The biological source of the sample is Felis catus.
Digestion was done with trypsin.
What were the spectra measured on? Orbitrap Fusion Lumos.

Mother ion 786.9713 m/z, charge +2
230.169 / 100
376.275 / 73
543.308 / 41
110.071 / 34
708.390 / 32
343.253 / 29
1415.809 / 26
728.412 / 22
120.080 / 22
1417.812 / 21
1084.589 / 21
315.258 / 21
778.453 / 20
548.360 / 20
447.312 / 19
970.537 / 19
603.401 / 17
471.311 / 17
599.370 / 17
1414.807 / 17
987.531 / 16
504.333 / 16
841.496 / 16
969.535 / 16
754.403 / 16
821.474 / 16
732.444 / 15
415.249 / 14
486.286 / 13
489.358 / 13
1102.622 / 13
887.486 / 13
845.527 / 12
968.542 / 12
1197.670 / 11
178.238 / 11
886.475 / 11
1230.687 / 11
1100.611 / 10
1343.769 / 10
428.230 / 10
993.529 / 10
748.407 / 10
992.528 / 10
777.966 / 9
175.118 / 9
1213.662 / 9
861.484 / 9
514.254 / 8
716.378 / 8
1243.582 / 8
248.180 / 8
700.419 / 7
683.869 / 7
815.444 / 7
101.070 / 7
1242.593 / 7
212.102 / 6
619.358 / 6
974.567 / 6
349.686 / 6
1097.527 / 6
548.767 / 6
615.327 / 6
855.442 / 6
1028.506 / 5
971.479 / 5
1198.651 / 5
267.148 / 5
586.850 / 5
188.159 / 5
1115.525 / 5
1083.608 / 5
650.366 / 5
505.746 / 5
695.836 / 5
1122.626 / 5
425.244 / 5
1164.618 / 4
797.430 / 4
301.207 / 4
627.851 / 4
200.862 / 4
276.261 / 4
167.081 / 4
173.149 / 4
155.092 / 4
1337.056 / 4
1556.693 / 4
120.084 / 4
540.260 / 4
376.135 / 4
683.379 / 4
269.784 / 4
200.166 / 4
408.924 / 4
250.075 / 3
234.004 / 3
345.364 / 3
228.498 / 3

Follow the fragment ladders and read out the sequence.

The precursor is at m/z 786.9713, its charge is 2+, and its neutral mass is 1571.928 Da.

y series (read from the C-terminus; start 19.018, water plus a proton):
y1 376.275: +357.257 = K(+229.16)
y2 489.358: +113.083 = L/I
y3 603.401: +114.043 = N
y4 732.444: +129.043 = E
y5 845.527: +113.083 = L/I
y6 974.567: +129.040 = E
y7 1102.622: +128.055 = Q
y8 1230.687: +128.065 = Q
The gap from the last y ion to the whole peptide (MH+) is 342.25, which corresponds to L/I with the terminal +229.16

b-ion series, N-terminus onward, starting at 1.007 (a proton):
b1 343.253: +342.246 = L/I with the terminal +229.16
b2 471.311: +128.058 = Q
b3 599.370: +128.059 = Q
b4 728.412: +129.042 = E
b5 841.496: +113.084 = L/I
b6 970.537: +129.041 = E
b7 1084.589: +114.052 = N
b8 1197.670: +113.081 = L/I
From the last b ion up to MH+ less water: 357.25 = K(+229.16)

So the match is [+229.1629]-LQQEIENLK[+229.1629], and its mass works out to 1571.929 Da. Telling L from I takes more than these masses.

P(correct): 99%
Annotation:
  376.275 y1 +K[+229.1629]
  489.358 y2 +L
  603.401 y3 +N
  732.444 y4 +E
  845.527 y5 +I
  974.567 y6 +E
  1102.622 y7 +Q
  1230.687 y8 +Q
  343.253 b1 +[+229.1629]-L
  471.311 b2 +Q
  599.370 b3 +Q
  728.412 b4 +E
  841.496 b5 +I
  970.537 b6 +E
  1084.589 b7 +N
  1197.670 b8 +L
  543.308 y7-NH3++
  1213.662 y8-NH3
  315.258 a1
  700.419 a4
  777.966 precursor-H2O++
  778.453 precursor-NH3++
  101.070 imm(Q)
  230.169 tag ion